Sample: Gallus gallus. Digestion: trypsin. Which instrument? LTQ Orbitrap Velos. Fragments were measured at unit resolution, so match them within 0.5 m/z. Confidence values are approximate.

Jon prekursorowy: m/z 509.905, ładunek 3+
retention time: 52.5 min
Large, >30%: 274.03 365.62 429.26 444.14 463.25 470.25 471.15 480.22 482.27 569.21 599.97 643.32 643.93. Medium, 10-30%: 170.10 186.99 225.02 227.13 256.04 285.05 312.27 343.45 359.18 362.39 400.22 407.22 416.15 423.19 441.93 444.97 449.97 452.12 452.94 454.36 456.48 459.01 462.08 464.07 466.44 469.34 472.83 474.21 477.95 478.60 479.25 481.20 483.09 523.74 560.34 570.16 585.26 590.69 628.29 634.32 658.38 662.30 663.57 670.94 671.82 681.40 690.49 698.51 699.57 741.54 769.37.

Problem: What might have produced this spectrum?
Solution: ELSWSRAESFC[Carbamidomethyl]R - 0.99

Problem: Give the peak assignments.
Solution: y3 +FC[Carbamidomethyl]R 482.27; y4 +S 569.21; y5 +E 698.51; y6 +A 769.37; y7++ +R 463.25; y9++ +WS 599.97; y10++ +S 643.32; y10+++ 429.26; b8++ 480.22; b9++ +S 523.74; b5-H2O 585.26; y4 13C 570.16

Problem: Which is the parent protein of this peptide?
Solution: Ovocleidin-17 (Q9PRS8), residues 23 to 34 (other genes whose proteins hold it: 1).